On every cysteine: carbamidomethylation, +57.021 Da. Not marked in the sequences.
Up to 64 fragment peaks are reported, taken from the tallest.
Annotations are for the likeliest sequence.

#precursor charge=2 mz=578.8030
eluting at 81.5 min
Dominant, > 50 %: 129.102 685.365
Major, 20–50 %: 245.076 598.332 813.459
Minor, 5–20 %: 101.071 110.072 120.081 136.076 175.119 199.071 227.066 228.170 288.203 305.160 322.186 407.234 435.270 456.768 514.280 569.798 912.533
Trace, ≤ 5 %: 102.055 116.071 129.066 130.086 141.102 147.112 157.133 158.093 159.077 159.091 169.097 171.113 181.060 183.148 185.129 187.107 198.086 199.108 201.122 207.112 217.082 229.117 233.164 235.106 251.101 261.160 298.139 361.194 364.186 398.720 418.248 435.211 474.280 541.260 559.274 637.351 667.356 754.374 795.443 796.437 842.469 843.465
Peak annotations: 102.055 is a1, 120.081 is imm F, 136.076 is imm Y, 158.093 is y1-NH3, 175.119 is y1, 217.082 is a2, 227.066 is b2-H2O, 228.170 is VK internal, 233.164 is LF-CO internal, 245.076 is b2, 251.101 is SY internal, 261.160 is LF internal, 305.160 is y2-NH3, 322.186 is y2, 364.186 is SYL internal, 398.720 is y6-NH3(2+), 407.234 is y6(2+), 418.248 is y3-NH3, 435.270 is y3, 456.768 is y7(2+), 514.280 is y8(2+), 541.260 is b5-H2O, 559.274 is b5, 569.798 is parent-H2O(2+), 598.332 is y4, 667.356 is y5-H2O, 685.365 is y5, 795.443 is y6-H2O, 796.437 is y6-NH3, 813.459 is y6, 912.533 is y7
Sequences that fit:
1. EDVKSYLFR | near certain, 99%
Monoisotopic mass: 1155.5924 Da | Precursor mass error: -0.8 ppm | Matched intensity: 69% | Cleavages seen: 8 of 8 | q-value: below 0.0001 | Observed mass: 1155.591 Da | Residues the ladder does not order: none

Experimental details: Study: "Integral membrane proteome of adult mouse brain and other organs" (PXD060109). This sample is of Mus musculus origin. Proteins were digested with trypsin.